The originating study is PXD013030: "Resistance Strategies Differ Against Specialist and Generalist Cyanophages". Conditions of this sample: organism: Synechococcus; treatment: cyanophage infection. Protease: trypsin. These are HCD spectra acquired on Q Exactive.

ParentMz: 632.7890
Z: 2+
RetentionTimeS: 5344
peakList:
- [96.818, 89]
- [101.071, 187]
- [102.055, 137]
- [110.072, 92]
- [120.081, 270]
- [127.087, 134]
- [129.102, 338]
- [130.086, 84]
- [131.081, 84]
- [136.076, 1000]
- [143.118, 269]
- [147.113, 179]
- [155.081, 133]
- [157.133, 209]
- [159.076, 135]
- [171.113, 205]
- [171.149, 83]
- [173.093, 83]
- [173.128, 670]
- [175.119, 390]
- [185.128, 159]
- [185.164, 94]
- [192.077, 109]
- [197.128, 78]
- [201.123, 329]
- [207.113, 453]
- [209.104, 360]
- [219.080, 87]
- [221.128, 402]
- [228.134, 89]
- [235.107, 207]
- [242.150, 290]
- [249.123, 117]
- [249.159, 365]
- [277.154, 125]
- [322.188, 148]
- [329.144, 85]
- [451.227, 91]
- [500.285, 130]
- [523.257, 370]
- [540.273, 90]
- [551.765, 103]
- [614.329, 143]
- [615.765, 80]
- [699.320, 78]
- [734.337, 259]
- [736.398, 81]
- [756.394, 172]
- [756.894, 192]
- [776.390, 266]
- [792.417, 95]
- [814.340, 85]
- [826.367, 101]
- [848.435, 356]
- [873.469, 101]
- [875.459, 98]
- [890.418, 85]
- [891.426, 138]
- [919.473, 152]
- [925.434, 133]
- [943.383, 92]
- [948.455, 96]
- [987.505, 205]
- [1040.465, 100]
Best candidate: (cam)-RPWSDDEFR
Conf.: outside chance
Alternative assignments: RPWSD(cam)DEFR - outside chance
Observed mass: 1263.563 Da
Annotation for the first candidate: 175.119 (y1); 322.188 (y2); 451.227 (y3); 699.320 (b5); 814.340 (b6); 943.383 (b7); 102.055 (E immonium); 120.081 (F immonium)